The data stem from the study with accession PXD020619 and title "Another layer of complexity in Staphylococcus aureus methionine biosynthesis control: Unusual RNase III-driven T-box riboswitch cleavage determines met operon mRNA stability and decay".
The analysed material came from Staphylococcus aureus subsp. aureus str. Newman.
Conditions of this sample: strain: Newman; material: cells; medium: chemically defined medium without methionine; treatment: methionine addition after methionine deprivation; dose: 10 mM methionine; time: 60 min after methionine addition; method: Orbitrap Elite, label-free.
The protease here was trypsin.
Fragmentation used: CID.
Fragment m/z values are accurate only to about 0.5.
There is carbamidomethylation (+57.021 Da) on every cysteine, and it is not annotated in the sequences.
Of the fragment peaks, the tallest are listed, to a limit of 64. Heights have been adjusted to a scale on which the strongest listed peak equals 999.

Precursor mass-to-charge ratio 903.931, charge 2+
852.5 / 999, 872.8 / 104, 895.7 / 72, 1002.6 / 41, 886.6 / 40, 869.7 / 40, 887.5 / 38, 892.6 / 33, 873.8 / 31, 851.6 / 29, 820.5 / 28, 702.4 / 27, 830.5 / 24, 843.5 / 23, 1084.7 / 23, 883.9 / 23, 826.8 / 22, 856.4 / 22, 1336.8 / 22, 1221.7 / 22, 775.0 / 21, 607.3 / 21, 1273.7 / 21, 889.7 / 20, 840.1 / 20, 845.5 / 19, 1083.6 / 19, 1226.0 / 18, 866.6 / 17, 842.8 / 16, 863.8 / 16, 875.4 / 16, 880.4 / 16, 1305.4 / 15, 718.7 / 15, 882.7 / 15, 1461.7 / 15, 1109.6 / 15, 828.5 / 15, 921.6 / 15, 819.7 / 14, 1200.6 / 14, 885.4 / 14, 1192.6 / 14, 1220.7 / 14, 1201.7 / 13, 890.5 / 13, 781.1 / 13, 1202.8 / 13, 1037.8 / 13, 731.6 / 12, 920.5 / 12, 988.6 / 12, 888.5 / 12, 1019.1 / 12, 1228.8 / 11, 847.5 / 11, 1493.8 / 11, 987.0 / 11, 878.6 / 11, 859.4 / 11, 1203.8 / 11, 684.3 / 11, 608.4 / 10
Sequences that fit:
1. GVTDVDHYTPDFIAEK - 90%
Mods: none
Theoretical neutral mass: 1805.8472 Da
Matched intensity: 1%
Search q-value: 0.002
Protein match: DNA polymerase I (polA, A0A0H3K8Y7)
Species: Staphylococcus aureus
Precursor neutral mass: 1805.847 Da
Annotation: 607.3 y5, 608.4 y5 isotope